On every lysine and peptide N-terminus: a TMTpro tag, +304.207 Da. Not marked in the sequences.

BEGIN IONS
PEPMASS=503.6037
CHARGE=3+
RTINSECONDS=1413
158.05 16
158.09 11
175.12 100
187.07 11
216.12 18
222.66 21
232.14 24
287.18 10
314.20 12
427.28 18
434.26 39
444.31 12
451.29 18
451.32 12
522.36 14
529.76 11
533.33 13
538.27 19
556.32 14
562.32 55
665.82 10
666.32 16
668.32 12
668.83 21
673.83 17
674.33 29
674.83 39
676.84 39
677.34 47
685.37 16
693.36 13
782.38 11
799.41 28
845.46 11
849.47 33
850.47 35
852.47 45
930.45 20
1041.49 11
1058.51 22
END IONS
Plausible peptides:
#1 EQMNEELRR (confidence 99%)
Molecular formula: C55[13C]7H106N18[15N]2O21S
Intensity explained: 46%
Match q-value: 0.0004
Protein: Potassium voltage-gated channel subfamily B member 2 (Kcnb2, A6H8H5)
Position in protein: 146-154
Measured neutral mass: 1507.789 Da
What each peak is: 175.12: y1 | 562.32: b2 | 434.26: b1 | 799.41: y6-17 | 1058.51: y8-17 | 222.66: y3^2 | 930.45: y7-17 | 538.27: y8^2 | 427.28: y3-17 | 685.37: y5-17 | 556.32: y4-17 | 693.36: b3 | 314.20: y2-17 | 444.31: y3 | 158.09: y1-17 | 529.76: y8-17^2 | 287.18: y4^2

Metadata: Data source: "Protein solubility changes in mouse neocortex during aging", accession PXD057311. Organism(s): Mus musculus. Experimental condition: run type: fraction series; material: neocortex; fraction: basic pH fraction 30. Protease used: trypsin. Fragmentation by HCD; spectra measured on Orbitrap Exploris 480.